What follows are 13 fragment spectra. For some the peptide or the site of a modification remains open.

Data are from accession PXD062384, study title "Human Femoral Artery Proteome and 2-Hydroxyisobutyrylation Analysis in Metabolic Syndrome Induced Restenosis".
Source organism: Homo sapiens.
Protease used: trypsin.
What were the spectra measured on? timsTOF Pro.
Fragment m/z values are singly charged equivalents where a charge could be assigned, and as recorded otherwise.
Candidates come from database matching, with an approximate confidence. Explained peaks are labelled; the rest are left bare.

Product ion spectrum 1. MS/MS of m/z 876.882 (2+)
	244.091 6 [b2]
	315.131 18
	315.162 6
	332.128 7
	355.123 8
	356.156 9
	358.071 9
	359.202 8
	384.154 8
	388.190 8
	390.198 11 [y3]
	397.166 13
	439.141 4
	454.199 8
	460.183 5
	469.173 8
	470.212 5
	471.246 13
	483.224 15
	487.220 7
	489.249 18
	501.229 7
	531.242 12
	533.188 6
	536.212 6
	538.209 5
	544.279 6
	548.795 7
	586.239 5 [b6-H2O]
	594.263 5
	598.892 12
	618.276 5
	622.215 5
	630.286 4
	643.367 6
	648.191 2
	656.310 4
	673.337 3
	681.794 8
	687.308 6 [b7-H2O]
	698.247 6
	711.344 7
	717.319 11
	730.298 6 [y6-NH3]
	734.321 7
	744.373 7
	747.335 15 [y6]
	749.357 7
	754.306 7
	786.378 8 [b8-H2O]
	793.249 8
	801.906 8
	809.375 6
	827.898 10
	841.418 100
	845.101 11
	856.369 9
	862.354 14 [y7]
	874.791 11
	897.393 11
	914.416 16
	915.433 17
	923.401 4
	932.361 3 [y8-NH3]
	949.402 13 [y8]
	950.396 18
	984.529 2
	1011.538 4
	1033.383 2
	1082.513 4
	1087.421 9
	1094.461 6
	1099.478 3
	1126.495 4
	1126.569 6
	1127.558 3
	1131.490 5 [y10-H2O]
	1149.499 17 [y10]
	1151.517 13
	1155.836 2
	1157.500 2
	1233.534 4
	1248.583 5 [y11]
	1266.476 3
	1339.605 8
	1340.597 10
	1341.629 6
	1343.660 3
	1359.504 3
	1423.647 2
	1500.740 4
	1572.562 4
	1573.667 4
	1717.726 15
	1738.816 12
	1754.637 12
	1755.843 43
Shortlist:
1. ENSSSVTVSDPEMENK, probability 0.90

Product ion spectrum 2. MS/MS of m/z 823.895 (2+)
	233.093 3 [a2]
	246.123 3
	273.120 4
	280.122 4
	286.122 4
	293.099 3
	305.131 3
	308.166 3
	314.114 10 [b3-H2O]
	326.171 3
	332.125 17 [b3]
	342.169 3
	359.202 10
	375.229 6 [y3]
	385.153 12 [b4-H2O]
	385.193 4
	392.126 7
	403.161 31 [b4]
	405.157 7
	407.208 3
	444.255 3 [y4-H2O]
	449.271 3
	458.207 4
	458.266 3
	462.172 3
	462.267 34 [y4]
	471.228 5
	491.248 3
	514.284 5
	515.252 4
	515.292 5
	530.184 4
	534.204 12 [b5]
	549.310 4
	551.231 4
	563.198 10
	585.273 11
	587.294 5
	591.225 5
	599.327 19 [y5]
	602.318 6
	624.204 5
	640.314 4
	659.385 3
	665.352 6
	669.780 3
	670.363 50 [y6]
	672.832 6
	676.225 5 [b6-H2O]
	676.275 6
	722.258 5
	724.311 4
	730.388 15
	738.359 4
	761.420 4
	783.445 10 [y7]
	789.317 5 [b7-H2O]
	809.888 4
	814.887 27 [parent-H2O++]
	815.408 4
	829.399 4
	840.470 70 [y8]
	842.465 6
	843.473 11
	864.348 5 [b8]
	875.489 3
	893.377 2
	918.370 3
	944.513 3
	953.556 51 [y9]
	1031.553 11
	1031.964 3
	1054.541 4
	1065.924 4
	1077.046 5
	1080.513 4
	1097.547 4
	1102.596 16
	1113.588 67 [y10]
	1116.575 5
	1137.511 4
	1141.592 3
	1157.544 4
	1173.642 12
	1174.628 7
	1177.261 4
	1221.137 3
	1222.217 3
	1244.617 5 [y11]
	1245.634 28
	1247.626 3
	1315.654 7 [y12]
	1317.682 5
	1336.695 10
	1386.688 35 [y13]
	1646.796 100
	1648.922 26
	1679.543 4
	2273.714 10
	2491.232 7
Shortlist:
1. EMAAMC(cam)LGLAHSLSR, probability 0.99

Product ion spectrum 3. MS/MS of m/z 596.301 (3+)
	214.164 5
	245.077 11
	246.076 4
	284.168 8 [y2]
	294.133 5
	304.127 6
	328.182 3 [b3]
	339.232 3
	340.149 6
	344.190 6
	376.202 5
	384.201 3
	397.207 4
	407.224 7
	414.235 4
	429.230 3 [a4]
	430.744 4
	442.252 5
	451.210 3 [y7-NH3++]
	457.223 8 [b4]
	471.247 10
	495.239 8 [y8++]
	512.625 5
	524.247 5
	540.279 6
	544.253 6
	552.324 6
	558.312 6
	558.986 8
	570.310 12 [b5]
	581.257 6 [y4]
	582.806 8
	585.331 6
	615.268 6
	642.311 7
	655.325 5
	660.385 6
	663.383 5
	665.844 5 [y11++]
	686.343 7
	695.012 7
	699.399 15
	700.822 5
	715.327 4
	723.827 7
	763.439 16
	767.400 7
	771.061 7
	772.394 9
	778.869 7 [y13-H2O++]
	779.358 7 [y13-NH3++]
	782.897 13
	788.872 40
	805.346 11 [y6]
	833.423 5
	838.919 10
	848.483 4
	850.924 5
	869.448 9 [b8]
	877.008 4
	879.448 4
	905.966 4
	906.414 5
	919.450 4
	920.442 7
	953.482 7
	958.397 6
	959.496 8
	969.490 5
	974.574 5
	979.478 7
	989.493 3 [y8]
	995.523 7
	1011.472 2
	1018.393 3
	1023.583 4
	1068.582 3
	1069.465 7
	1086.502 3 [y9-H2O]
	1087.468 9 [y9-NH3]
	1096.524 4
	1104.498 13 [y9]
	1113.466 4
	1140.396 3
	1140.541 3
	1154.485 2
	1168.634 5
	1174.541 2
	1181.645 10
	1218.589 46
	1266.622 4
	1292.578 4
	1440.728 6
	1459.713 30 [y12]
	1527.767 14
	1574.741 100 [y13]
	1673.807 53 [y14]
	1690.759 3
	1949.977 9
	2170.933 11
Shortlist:
1. IVDEILDALSHC(cam)HHK, probability 0.99

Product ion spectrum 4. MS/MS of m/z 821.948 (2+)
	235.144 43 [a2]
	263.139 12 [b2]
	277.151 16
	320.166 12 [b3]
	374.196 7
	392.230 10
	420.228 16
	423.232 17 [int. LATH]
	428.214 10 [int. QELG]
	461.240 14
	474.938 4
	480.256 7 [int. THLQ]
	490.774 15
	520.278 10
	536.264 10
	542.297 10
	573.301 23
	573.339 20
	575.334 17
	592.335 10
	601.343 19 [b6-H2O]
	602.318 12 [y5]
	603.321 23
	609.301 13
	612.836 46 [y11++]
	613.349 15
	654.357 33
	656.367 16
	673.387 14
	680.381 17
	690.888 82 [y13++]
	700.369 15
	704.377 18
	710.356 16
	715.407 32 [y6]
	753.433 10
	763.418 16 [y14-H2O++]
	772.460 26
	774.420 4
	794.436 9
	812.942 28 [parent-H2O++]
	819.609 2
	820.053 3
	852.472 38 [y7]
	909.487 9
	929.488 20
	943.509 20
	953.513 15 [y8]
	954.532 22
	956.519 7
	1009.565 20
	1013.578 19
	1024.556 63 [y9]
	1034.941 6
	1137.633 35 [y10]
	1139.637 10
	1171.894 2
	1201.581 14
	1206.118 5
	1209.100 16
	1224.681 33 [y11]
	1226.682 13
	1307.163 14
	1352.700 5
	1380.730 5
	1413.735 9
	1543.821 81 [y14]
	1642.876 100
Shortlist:
1. VYGVSLATHLQELGR, probability 0.99

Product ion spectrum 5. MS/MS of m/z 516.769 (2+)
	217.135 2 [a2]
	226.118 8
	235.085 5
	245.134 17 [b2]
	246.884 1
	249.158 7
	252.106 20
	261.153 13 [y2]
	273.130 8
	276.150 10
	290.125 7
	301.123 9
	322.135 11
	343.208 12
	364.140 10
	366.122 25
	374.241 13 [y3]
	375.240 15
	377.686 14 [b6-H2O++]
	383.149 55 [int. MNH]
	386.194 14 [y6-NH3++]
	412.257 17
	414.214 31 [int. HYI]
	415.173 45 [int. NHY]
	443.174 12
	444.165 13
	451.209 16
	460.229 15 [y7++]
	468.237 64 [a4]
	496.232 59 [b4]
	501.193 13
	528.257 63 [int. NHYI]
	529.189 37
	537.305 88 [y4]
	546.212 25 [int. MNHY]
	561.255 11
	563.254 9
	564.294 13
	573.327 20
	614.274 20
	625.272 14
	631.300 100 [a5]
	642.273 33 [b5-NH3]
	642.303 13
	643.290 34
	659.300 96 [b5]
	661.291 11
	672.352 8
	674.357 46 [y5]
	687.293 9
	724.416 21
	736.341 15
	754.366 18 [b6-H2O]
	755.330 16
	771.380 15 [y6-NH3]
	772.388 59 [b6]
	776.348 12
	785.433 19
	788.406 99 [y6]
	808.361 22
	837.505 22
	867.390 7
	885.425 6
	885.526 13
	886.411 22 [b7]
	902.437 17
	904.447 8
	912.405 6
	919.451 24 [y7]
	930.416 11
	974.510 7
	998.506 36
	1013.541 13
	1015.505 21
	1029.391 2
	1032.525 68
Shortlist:
1. LMNHYINK, probability 0.99

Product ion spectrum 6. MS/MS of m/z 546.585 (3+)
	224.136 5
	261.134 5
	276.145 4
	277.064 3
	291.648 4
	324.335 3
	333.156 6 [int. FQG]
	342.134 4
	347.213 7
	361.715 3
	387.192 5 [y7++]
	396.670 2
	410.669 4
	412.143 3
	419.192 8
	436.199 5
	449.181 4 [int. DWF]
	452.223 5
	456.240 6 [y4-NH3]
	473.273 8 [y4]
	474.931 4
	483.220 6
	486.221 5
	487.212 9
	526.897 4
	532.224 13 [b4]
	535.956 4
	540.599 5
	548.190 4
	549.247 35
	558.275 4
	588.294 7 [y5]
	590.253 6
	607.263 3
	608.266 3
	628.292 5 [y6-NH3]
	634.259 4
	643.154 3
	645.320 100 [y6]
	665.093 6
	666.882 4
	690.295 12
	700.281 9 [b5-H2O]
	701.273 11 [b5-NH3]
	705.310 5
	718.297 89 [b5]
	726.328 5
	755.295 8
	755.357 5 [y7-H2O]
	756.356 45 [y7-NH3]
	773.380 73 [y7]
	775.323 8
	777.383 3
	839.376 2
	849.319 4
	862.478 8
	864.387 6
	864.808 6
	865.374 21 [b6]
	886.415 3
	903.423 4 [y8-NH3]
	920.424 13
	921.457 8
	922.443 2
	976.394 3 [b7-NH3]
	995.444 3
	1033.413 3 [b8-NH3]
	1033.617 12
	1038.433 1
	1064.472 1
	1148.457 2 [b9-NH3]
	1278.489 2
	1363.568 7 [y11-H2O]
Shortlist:
1. KQC(cam)DWFQGDQPTK, probability 0.99

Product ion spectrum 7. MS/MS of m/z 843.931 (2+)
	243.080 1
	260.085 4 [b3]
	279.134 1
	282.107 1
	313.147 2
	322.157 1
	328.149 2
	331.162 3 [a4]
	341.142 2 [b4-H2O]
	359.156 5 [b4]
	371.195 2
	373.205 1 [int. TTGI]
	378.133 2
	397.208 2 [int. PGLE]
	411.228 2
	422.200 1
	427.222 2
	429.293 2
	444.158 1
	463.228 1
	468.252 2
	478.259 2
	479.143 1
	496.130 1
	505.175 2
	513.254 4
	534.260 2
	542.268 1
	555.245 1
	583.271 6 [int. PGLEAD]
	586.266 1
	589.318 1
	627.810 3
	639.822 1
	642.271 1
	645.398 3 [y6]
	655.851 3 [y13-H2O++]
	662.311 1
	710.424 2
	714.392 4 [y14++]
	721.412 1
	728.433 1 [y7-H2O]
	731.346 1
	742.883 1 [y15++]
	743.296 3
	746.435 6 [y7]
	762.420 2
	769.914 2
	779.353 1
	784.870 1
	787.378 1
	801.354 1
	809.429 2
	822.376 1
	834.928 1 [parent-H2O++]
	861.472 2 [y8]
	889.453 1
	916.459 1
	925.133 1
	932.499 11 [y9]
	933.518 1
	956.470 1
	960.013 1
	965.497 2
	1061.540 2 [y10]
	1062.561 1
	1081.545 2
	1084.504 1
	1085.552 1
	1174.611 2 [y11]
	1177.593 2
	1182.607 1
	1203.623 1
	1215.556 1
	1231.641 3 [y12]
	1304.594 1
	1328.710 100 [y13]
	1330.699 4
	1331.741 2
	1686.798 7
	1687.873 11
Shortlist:
1. DSGVPGLEADTTGIQVK, probability 0.99

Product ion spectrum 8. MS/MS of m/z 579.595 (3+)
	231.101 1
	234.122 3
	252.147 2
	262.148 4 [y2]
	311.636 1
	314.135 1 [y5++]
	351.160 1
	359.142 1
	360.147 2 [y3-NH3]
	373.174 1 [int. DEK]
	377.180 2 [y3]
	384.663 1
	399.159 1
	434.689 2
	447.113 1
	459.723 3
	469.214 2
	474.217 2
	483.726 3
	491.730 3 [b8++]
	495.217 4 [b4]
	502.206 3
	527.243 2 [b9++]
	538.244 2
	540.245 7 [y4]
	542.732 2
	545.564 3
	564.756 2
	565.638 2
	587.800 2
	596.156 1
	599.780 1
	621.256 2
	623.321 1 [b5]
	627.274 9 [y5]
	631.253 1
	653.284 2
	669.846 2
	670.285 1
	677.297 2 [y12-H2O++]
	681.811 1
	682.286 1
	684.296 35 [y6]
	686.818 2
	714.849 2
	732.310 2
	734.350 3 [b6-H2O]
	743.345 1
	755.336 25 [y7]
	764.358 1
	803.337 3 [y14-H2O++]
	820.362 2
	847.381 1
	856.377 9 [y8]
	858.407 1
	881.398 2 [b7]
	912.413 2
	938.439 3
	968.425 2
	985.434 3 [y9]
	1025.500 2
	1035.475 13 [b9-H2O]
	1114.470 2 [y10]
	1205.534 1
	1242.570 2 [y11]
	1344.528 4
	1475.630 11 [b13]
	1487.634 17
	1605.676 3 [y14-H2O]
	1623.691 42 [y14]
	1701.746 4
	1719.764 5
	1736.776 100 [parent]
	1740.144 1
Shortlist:
1. LHDEKEETAGSYDSR, probability 0.99

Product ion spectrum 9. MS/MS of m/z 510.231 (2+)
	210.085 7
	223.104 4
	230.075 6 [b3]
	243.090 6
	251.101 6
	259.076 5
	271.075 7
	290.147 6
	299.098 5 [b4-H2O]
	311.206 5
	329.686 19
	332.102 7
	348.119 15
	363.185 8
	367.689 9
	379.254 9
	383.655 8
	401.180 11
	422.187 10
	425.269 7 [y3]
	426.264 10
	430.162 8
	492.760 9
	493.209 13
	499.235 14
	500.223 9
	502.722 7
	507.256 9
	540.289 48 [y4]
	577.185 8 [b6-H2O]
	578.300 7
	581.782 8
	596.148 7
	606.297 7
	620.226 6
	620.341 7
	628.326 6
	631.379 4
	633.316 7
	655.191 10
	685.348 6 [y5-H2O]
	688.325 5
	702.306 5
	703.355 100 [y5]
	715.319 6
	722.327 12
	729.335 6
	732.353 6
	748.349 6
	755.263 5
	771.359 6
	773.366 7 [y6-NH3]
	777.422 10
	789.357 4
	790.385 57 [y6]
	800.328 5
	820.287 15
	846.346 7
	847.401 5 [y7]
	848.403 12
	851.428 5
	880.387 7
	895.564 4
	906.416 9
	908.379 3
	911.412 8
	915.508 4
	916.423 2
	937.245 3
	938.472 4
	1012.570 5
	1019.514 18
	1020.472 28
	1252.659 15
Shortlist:
1. DGGSYDLHR, probability 0.99

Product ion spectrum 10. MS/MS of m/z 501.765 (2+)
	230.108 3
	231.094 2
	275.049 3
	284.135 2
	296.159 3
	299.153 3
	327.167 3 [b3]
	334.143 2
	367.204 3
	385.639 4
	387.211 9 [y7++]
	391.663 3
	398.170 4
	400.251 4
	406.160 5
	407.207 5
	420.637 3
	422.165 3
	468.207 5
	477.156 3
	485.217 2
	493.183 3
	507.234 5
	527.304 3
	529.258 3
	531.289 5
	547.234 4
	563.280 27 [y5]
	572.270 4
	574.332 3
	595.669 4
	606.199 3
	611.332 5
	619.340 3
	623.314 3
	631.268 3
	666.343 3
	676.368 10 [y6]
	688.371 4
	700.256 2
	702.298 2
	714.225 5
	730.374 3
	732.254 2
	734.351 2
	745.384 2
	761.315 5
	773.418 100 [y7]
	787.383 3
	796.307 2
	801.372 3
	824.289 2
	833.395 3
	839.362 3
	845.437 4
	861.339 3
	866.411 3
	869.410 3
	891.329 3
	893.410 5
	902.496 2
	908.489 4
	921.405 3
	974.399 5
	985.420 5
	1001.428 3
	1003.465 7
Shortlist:
1. TQPITSAER, probability 0.80

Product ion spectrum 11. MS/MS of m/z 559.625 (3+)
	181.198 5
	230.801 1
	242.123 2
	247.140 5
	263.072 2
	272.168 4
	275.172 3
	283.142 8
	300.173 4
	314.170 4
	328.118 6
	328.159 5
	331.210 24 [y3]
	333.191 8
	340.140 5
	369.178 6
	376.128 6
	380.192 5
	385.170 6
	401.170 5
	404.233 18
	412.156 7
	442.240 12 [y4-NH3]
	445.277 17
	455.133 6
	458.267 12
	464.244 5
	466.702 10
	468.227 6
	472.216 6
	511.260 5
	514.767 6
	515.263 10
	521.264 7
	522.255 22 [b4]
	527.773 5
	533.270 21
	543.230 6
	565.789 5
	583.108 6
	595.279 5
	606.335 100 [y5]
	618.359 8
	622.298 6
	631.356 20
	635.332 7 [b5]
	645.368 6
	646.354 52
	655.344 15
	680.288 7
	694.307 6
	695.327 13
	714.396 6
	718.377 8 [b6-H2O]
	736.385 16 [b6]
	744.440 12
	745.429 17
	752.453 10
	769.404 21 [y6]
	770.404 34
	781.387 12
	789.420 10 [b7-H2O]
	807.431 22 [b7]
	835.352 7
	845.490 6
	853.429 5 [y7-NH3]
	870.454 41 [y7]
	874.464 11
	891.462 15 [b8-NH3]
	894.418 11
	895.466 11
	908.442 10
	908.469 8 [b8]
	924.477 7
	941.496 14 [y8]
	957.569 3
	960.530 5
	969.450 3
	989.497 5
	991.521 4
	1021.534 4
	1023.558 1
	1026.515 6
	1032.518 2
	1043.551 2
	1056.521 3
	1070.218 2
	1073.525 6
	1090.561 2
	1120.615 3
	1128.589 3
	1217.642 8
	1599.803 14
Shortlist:
1. KYTEITATYFQGVR, probability 0.99

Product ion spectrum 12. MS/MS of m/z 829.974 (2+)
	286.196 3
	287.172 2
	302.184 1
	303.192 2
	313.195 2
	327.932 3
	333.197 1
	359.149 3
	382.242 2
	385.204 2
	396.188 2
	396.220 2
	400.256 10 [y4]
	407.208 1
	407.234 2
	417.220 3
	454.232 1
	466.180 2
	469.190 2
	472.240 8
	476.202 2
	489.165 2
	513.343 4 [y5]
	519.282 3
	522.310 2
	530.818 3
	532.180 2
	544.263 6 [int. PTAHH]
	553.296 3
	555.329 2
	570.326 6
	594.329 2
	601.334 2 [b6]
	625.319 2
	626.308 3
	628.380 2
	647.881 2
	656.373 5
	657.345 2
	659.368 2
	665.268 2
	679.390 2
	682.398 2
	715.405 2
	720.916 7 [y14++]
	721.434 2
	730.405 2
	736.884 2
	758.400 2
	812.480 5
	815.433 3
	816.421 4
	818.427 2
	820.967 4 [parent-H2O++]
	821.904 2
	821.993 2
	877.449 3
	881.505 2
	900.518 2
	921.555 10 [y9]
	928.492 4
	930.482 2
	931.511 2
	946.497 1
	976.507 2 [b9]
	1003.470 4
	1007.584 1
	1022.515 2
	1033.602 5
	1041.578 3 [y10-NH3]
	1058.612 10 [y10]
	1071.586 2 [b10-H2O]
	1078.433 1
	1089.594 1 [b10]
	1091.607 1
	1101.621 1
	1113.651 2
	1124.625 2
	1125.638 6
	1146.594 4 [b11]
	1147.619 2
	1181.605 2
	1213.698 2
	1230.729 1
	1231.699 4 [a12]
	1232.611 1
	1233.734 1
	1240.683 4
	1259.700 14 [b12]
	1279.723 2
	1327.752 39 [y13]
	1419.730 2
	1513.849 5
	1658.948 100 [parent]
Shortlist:
1. FALPTAHHTLGLPVGK, probability 0.99

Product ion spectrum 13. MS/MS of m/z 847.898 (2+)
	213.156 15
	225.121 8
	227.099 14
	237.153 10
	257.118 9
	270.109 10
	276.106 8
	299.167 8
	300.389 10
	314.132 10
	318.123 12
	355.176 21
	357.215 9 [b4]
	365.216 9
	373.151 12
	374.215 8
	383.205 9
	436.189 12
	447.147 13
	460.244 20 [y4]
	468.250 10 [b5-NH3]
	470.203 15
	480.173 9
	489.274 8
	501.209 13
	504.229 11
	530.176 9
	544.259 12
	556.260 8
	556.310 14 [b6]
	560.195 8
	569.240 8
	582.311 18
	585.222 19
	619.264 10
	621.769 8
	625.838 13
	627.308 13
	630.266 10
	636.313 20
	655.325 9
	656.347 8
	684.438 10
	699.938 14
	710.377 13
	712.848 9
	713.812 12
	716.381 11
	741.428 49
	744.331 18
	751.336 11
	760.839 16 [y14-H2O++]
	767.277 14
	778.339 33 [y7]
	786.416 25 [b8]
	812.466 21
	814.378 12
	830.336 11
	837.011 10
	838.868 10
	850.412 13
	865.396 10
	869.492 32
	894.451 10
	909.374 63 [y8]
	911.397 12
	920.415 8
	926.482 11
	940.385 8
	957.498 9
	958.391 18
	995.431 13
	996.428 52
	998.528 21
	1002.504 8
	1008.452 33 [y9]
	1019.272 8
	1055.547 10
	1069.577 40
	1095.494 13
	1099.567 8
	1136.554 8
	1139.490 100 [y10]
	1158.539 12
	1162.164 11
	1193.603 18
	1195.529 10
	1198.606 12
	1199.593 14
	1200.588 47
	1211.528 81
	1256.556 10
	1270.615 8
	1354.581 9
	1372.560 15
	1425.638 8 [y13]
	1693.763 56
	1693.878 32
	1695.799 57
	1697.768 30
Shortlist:
1. GVLSQAMVMC(cam)ASSPEK, probability 0.90